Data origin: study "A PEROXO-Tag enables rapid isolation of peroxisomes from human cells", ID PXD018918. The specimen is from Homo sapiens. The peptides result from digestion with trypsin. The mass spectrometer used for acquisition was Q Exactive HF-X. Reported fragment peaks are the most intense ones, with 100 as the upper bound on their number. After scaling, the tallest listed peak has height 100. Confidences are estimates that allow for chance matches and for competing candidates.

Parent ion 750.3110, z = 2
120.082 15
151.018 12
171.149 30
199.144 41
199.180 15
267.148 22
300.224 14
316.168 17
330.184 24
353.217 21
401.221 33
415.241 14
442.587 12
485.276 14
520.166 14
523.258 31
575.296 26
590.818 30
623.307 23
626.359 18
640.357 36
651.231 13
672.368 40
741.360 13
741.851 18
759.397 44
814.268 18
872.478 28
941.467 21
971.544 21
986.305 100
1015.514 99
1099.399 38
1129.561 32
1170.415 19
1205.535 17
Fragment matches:
520.17: y5
814.27: y7
986.31: y9
1099.40: y10
199.14: b2
330.18: b3
401.22: b4
171.15: a2
316.17: internal MAL
Sequences that fit:
1) VVMALGDYMGASC[Methylthio]H (confidence 90%)
Theoretical neutral mass: 1498.6077 Da; Bonds covered: 6 of 13; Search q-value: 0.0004; Protein match: Eukaryotic initiation factor 4A-I (EIF4A1, P60842); Position in protein: 119-132; Measured neutral mass: 1498.607 Da; Specificity: one end was not made by the enzyme